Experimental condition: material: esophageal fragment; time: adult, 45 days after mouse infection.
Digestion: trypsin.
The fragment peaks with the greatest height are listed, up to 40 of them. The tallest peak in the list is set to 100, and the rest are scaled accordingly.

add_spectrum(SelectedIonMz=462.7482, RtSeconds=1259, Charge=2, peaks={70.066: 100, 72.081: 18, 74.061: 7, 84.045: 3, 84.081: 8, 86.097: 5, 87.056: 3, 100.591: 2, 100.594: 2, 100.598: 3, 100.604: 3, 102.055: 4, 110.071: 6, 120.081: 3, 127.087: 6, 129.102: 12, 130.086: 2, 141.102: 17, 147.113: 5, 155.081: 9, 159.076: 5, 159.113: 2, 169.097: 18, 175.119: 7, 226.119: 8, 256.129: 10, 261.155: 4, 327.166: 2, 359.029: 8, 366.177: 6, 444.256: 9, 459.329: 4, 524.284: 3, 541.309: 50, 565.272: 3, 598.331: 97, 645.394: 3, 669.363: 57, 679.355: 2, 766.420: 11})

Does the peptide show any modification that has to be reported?
Modified: yes (acetylation on the N-terminus).

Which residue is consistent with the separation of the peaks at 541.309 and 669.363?
It works out to 128.054, which fits glutamine (Q) (residue mass 128.059).

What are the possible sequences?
{"[+42.0106]-NVQEHKK": "90%"}

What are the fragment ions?
72.081: Imm-V, 84.045: Imm-E-H2O, 84.081: Imm-K-NH3, 87.056: Imm-N, 102.055: Imm-E, 110.071: Imm-H, 129.102: y1-H2O, 130.086: y1-NH3, 147.113: y1, 256.129: b2, 366.177: b3-H2O, 524.284: y4-NH3, 541.309: y4, 669.363: y5